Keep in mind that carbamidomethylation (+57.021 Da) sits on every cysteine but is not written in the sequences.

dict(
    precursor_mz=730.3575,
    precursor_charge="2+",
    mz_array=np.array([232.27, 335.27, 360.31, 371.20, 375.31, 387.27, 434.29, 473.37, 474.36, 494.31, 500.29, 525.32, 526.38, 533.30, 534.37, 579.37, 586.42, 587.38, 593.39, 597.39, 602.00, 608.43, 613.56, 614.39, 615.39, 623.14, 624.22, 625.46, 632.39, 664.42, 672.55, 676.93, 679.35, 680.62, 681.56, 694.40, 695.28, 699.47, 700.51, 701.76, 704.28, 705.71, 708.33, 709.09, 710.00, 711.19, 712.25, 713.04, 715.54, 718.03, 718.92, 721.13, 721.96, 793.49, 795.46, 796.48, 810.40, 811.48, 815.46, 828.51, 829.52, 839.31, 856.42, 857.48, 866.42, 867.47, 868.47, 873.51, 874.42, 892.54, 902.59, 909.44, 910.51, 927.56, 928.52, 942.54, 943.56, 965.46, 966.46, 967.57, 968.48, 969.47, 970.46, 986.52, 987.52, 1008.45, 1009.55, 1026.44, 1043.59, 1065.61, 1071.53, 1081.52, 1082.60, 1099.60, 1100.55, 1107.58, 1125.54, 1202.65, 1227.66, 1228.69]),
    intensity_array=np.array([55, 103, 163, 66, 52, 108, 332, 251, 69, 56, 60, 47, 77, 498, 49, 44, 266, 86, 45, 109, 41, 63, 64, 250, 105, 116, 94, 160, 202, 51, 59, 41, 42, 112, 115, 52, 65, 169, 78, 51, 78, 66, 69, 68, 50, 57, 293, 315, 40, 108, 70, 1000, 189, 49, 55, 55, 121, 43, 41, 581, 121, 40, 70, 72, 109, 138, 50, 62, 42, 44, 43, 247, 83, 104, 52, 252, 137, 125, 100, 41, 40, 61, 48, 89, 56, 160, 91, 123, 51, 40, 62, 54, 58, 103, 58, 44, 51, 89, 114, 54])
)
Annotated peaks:
y2: 335.27
y3: 434.29
y4: 533.30
y5: 632.39
y7: 828.51
y8: 942.54
y9: 1071.53
y10: 1202.65
b8: 927.56
b9: 1026.44
b10: 1125.54
y5-H2O: 614.39
b3-H2O: 371.20
b4-H2O: 500.29
b6-NH3: 712.25
b7-H2O: 810.40
b8-H2O: 909.44
b9-H2O: 1008.45
b10-H2O: 1107.58
precursor-H2O++: 721.13
y4 isotope: 534.37
y7 isotope: 829.52
b8-H2O isotope: 910.51
b8 isotope: 928.52
y8 isotope: 943.56
Leading candidate: EQMENPVVVVCR
Est. probability: 99%
PTMs: only the fixed ones; Molecular formula: C60H102N18O20S2; Backbone bonds with an ion: 8 of 11

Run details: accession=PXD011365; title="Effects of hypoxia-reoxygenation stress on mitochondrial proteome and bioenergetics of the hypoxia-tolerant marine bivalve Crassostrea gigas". Sample source (organism): Magallana gigas. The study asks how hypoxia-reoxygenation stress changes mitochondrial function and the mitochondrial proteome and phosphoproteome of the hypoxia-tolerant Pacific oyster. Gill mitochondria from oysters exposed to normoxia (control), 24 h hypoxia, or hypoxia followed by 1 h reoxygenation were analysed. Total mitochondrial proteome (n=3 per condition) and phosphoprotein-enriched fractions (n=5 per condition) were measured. Sample details: material: gill mitochondria; extract: phosphoprotein-enriched mitochondrial proteins. Digested with trypsin. Low-resolution MS/MS; allow 0.5 m/z on fragment masses.